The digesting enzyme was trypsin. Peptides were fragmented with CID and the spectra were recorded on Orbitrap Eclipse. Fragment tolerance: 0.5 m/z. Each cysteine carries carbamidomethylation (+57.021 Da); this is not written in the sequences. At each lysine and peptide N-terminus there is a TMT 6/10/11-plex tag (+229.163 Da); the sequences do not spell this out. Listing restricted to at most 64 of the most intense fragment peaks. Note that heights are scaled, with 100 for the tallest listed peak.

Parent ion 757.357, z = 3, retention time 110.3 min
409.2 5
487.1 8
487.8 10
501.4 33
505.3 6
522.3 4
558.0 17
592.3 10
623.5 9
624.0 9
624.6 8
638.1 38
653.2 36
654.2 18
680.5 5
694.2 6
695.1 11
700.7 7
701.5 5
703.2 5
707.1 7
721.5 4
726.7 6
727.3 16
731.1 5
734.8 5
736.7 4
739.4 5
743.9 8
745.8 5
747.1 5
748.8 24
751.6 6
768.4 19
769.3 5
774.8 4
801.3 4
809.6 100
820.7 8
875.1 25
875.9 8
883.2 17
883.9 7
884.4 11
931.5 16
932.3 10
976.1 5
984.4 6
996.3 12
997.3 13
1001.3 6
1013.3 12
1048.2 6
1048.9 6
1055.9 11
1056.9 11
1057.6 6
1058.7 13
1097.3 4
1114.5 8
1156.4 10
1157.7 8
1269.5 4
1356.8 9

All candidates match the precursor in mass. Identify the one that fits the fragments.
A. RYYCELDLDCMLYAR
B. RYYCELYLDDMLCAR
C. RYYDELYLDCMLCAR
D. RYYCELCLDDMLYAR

D
Series b and y, matched ions: 14 for A, 8 for B, 3 for C and 20 for D.

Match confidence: 0.99
Annotated peaks: 409.2: y3, 501.4: b5 2+, 522.3: y4, 638.1: b7 2+, 653.2: y5, 654.2: y5 isotope, 809.6: b10 2+, 875.1: b11 2+, 883.2: y7, 931.5: b12 2+, 996.3: y8, 1001.3: b5, 1013.3: b13 2+, 1114.5: b6, 1156.4: y9, 1269.5: y10